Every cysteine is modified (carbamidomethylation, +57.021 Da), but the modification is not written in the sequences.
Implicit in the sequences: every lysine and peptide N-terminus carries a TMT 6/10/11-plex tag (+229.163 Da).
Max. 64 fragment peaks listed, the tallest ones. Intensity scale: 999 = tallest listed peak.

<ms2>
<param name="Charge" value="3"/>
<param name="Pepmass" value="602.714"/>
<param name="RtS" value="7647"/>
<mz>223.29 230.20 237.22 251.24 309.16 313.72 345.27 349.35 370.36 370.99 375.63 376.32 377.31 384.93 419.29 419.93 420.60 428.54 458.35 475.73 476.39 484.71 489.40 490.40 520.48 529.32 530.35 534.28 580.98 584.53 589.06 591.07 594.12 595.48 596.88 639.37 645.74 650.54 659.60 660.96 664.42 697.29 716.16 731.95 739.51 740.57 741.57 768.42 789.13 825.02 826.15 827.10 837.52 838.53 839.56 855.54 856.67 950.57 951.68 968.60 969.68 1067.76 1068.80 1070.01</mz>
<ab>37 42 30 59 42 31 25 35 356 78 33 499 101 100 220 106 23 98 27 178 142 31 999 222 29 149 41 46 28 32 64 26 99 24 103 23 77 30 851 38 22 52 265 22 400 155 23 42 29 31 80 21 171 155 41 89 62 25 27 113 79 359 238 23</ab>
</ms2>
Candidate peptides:
- DLAPAASLVHLLK, probability 99%
Share of listed intensity explained: 79% | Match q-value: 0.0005 | Protein match: Glyceraldehyde-3-phosphate dehydrogenase (GAPDH3, A0SNX1) | Location: 41-53 | Species: Paratrimastix pyriformis | Cleavage: one end was not made by the enzyme | Order not fixed by the main ion series: H10-L11
Peaks accounted for: 345.27 -> b1 | 370.36 -> y4(2+) | 376.32 -> y1 | 377.31 -> y1 iso1 | 384.93 -> b6(2+) | 419.29 -> b7-H2O(2+) | 428.54 -> b7(2+) | 458.35 -> b2 | 476.39 -> y6(2+) | 489.40 -> y2 | 490.40 -> y2 iso1 | 529.32 -> b3 | 530.35 -> b3 iso1 | 591.07 -> y9(2+) | 594.12 -> b10-H2O(2+) | 596.88 -> precursor-H2O(3+) | 639.37 -> y10(2+) | 659.60 -> b11(2+) | 716.16 -> b12(2+) | 739.51 -> y4 | 740.57 -> y4 iso1 | 768.42 -> b6 | 837.52 -> b7-H2O | 855.54 -> b7 | 856.67 -> b7 iso1 | 950.57 -> b8-H2O | 951.68 -> y6 | 968.60 -> b8 | 969.68 -> b8 iso1 | 1067.76 -> b9 | 1068.80 -> b9 iso1

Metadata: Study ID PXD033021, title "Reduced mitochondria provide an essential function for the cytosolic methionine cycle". Organism of origin: Paratrimastix pyriformis. Conditions of this sample: material: cells; tmt channels: differential centrifugation subcellular fractions (LOPIT). enzyme=trypsin. Data were collected with CID fragmentation on Orbitrap Fusion. Fragment tolerance: 0.5 m/z.